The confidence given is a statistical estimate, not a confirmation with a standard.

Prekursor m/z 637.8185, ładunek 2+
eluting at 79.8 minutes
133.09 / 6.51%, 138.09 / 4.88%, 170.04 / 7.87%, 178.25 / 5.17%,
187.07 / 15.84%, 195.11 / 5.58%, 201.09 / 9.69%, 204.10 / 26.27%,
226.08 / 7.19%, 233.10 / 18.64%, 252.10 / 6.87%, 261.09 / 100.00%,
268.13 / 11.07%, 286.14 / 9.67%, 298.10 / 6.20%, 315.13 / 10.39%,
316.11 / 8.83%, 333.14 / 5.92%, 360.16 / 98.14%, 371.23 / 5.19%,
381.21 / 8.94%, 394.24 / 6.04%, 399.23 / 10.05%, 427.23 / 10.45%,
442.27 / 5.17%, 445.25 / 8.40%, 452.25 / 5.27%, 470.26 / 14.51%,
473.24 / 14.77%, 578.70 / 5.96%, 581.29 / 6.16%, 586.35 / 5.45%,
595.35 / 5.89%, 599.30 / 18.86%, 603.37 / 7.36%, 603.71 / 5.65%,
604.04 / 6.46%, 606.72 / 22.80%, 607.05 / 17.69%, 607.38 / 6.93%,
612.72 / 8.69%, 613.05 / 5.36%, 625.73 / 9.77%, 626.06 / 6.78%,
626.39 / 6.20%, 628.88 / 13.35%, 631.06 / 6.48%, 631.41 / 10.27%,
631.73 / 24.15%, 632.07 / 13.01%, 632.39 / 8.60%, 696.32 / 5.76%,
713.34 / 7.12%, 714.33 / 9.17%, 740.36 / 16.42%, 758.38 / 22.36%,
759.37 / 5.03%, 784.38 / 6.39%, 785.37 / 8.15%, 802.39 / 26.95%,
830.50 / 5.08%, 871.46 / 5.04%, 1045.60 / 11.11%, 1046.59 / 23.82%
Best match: MEVIPSTLAENA
Est. probability: 99%
Alternatives: none close
Modified residues: none | Molecular formula: C54H91N13O20S | Calculated monoisotopic mass: 1273.6224 Da | Backbone bonds with an ion: 7 of 11 | Source protein: T-complex protein 1 subunit delta (CCT4, P50991) | Location: 458-469 | Taxon: Homo sapiens
Peaks accounted for: 187.07: y2-NH3; 201.09: internal AE; 204.10: y2; 233.10: a2; 261.09: b2; 268.13: internal PST-H2O; 286.14: internal PST; 315.13: y3-H2O; 316.11: y3-NH3; 333.14: y3; 360.16: b3; 399.23: internal IPST; 445.25: a4; 470.26: internal PSTLA; 473.24: b4; 599.30: internal PSTLAE; 740.36: b7-H2O; 758.38: b7; 784.38: y8-H2O; 785.37: y8-NH3; 802.39: y8; 871.46: b8

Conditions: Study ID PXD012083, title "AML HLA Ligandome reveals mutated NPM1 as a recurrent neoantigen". Derived from Homo sapiens. Conditions of this sample: clinical group: acute myeloid leukemia; extract: HLA-bound peptides (immunoprecipitation). Undigested sample; no protease applied. Fragmentation was done with HCD.